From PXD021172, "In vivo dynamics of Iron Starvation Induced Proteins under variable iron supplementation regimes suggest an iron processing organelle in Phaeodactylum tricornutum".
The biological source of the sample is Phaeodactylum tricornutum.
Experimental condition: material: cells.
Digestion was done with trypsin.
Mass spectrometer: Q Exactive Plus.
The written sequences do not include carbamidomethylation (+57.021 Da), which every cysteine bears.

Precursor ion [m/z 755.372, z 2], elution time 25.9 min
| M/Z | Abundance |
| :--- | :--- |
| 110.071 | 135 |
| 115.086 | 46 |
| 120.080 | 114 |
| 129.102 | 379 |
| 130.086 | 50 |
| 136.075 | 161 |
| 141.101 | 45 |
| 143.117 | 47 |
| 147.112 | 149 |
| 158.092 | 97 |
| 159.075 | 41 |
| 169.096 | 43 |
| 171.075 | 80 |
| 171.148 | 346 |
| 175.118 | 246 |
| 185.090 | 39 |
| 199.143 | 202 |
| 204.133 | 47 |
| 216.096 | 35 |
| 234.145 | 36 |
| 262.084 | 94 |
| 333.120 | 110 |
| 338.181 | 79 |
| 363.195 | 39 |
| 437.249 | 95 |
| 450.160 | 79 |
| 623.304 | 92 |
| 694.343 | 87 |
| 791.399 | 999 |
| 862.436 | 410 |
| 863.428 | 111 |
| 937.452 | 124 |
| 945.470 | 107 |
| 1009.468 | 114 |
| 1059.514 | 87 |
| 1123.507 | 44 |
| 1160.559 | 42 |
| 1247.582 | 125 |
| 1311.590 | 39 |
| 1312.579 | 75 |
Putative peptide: VVSTNM[+15.9949]APAGEVYR
ID confidence: near certain, 99%
Close rivals: -
Modified residues: oxidation on M6; Formula: C64H104N18O22S; Cleavages seen: 10 of 13; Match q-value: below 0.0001; Protein: Uncharacterized protein (PHATRDRAFT_bd1699, B7S470); Protein positions: 250-263; Taxon: Phaeodactylum tricornutum; Precursor neutral mass: 1508.729 Da; Order not shown by the fragments: S3-T4, G10-E11
Interpreted peaks: 175.118 [y1], 338.181 [y2], 437.249 [y3], 623.304 [y5], 694.343 [y6], 791.399 [y7], 862.436 [y8], 1009.468 [y9], 1123.507 [y10], 1311.590 [y12], 199.143 [b2], 158.092 [y1-NH3], 945.470 [y9-CH4SO], 1059.514 [y10-CH4SO], 1160.559 [y11-CH4SO], 171.148 [a2], 141.101 [internal AP-CO], 169.096 [internal AP], 216.096 [internal TN], 262.084 [internal NM[+15.9949]], 333.120 [internal NM[+15.9949]A], 450.160 [internal STNM[+15.9949]], 136.075 [immonium Y]